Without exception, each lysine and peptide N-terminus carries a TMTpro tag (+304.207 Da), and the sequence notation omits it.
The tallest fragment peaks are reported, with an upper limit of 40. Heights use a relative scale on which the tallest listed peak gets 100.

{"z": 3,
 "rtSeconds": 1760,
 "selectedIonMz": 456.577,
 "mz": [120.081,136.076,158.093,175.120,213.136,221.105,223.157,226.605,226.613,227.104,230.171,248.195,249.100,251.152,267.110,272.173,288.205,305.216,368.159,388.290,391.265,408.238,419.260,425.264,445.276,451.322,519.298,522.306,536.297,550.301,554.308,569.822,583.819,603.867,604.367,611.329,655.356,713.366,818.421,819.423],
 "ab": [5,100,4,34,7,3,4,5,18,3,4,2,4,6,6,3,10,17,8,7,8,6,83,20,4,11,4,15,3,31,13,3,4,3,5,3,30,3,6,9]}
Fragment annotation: immonium Y = 136.076, b1 = 419.260, y1 = 175.120, b2 = 550.301, y5 = 655.356, y3 = 425.264, intact tag = 305.216, a2 = 522.306, y4 = 554.308, y2 = 288.205, TEH internal = 368.159, a1 = 391.265, y3++ = 213.136, EH internal = 267.110, y6 = 818.421, y3-NH3 = 408.238, HL internal = 251.152, EH-H2O internal = 249.100, y1-NH3 = 158.093, HL-CO internal = 223.157, b3 = 713.366, y4-H2O = 536.297
Top hit: NMYTEHLR
Probability correct: 0.99
Alternative assignments: none
PTMs: only the fixed ones; Molecular formula: C53[13C]7H95N15[15N]2O17S; Calculated mass: 1366.6988 Da; Matched intensity: 82%; Backbone bonds with an ion: 7 of 7; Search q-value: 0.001; Protein's organism: Mus musculus; Neutral mass: 1366.709 Da; Residues the ladder does not order: none

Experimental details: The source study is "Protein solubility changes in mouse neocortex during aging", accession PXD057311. The sample was obtained from Mus musculus. Sample conditions: run type: fraction series; material: neocortex; fraction: basic pH fraction 64. The protein sample was treated with trypsin for digestion. Fragment spectra were generated by HCD and measured on Orbitrap Exploris 480.